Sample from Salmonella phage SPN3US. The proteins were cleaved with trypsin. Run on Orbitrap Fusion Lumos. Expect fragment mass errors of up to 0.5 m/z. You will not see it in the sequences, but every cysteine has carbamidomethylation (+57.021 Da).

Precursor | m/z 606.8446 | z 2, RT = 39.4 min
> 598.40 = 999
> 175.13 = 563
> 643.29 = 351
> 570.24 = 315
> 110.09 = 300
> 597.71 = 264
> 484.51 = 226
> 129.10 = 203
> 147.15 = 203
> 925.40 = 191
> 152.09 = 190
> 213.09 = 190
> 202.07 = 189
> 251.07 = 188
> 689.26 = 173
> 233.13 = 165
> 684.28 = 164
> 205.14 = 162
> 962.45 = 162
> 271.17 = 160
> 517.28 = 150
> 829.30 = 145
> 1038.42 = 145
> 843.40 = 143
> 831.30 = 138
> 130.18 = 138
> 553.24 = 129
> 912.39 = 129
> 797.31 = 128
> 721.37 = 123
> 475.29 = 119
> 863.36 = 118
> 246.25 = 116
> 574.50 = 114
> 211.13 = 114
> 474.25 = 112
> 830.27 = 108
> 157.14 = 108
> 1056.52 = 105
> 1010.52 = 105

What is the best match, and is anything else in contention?
RVQADNLQLR
How sure: confident, 99%

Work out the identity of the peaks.
175.13 y1 | 643.29 y5 | 829.30 y7 | 1056.52 y9 | 570.24 b5 | 684.28 b6 | 797.31 b7 | 925.40 b8 | 1038.42 b9 | 271.17 y2-NH3 | 553.24 b5-NH3 | 129.10 a1 | 1010.52 a9 | 597.71 precursor-H2O++

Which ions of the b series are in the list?
b5, b6, b7, b8 and b9.

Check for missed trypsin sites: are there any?
1, on the C-terminal side of R1.

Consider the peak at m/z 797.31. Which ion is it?
The m/z 797.31 peak is b7, meaning the first 7 residues (RVQADNL), charge 1+.